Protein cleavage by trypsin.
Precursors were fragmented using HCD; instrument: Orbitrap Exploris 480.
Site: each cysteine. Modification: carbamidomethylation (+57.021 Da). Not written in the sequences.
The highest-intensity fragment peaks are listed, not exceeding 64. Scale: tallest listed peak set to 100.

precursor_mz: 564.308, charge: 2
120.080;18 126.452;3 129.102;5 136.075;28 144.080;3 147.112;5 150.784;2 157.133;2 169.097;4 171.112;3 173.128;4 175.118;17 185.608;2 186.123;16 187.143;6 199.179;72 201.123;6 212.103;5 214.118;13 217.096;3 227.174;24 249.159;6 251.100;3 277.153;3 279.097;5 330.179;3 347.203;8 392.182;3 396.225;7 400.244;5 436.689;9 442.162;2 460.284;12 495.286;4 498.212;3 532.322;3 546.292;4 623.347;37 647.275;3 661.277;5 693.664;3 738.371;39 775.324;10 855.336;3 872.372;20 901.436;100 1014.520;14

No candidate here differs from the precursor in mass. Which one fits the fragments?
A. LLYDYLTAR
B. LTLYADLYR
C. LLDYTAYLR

LLYDYLTAR, candidate A.

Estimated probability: 0.99
Peak labels: 175.118 y1+, 347.203 y3+, 460.284 y4+, 623.347 y5+, 738.371 y6+, 901.436 y7+, 1014.520 y8+, 227.174 b2+, 330.179 y3-NH3+, 199.179 a2+, 249.159 internal LY-CO, 251.100 internal YD-CO, 277.153 internal LY, 279.097 internal YD, 392.182 internal LYD, 136.075 immonium Y